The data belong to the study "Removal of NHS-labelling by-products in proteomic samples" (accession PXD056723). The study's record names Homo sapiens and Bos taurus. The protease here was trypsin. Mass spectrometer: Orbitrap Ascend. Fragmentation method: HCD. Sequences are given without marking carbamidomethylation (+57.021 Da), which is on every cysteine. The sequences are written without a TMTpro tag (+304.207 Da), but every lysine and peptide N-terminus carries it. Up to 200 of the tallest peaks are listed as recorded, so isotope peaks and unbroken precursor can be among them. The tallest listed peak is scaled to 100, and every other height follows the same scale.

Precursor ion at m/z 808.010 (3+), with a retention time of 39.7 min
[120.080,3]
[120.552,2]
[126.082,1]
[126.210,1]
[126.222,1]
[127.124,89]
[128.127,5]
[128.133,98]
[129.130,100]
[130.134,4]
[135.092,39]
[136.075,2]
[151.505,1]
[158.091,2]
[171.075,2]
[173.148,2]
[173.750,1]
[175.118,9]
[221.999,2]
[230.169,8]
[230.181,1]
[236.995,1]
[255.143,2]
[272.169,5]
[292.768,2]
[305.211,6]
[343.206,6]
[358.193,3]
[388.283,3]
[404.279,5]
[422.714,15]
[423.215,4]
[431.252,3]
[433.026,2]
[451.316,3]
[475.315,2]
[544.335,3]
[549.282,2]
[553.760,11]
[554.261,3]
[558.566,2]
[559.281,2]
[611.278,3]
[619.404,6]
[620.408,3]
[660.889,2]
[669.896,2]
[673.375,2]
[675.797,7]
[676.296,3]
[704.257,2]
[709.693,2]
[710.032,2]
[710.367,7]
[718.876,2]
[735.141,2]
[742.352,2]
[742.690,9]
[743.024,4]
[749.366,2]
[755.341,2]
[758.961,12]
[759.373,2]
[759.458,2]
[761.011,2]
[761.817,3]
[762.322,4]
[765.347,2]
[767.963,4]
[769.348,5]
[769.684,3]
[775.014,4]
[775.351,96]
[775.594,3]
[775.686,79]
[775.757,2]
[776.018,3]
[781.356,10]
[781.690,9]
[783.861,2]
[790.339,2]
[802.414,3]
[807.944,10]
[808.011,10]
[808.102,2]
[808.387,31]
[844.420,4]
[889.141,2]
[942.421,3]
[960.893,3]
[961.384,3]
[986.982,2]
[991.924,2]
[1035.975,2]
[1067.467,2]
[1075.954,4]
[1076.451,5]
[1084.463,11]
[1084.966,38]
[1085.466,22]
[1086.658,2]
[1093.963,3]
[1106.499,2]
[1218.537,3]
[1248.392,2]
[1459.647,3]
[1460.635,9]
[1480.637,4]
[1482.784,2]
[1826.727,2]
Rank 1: VAS(ph)EEGDEDFDERSEAPR
Confidence: secure
Also possible: none
PTMs: phosphorylation on S3 | Elemental formula: C90[13C]7H150N25[15N]2O43P | Monoisotopic mass: 2421.0294 Da | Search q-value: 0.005 | Neutral mass: 2421.008 Da
Annotation:
129.130 → tag reporter
128.133 → tag reporter
775.351 → p-H3PO4 3+
127.124 → tag reporter
775.686 → p-H3PO4 3+ isotope
422.714 → y(7) 2+
553.760 → y(9) 2+
808.011 → p 3+
175.118 → y(1)
675.797 → y(11) 2+
343.206 → y(3)
305.211 → whole tag
404.279 → b(1)
272.169 → y(2)
128.127 → tag reporter
423.215 → y(7) 2+ isotope
844.420 → y(7)
762.322 → y(13) 2+ isotope
1480.637 → b(11)-H3PO4
130.134 → tag reporter
358.193 → y(6) 2+
761.817 → y(13) 2+
942.421 → y(8)-NH3
676.296 → y(11) 2+ isotope
554.261 → y(9) 2+ isotope
544.335 → b(3)-H3PO4
120.080 → immonium F
960.893 → y(17)-H3PO4 2+
611.278 → y(10) 2+
802.414 → b(5)-H3PO4
776.018 → p-H3PO4 3+ 2nd isotope
1218.537 → b(9)-H3PO4
475.315 → b(2)
559.281 → y(5)
255.143 → y(2)-NH3
158.091 → y(1)-NH3
673.375 → b(4)-H3PO4